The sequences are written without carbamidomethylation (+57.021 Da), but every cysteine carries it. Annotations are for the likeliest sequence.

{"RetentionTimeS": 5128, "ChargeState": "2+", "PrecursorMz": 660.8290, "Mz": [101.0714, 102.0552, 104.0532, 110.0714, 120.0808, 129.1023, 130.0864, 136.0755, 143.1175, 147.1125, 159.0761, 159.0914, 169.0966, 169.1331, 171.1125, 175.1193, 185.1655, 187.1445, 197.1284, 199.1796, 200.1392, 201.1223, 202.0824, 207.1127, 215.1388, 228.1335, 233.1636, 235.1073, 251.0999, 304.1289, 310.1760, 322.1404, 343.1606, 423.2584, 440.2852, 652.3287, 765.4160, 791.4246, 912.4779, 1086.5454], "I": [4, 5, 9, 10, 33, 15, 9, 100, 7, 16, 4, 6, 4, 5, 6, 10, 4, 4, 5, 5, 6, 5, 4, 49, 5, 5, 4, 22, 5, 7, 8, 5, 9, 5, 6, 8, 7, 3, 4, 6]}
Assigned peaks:
147.1125: y1 +K
310.1760: y2 +Y
423.2584: y3 +L
652.3287: y5 +ND
765.4160: y6 +I
912.4779: y7 +F
1086.5454: y9 +SS
235.1073: b2 +YA
322.1404: b3 +S
129.1023: y1-H2O
130.0864: y1-NH3
304.1289: b3-H2O
207.1127: a2
159.0761: internal-AS
200.1392: internal-IN-CO
228.1335: internal-IN
343.1606: internal-IND
120.0808: imm(F)
136.0755: imm(Y)
Interpretation: YASSFINDLYK
Estimated confidence: firm
Modified residues: none | Calculated mass: 1319.6398 Da | Precursor error: +2.8 ppm | Share of listed intensity explained: 73% | Bonds covered: 8 of 10 | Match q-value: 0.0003 | Measured neutral mass: 1319.643 Da | Residues whose order the peaks leave open: Y1-A2, N7-D8

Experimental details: Fecal proteins reduced (DTT), alkylated (iodoacetamide), SP3 bead clean-up, trypsin digestion, two peptide elution fractions; nanoLC on Acclaim PepMap C18 coupled via TriVersa NanoMate to Q Exactive HF, full MS 350-1550 m/z at 120,000 resolution, label-free. Recorded for this sample: organism: human gut metagenome; material: feces. Protease used: trypsin. What were the spectra measured on? Q Exactive HF.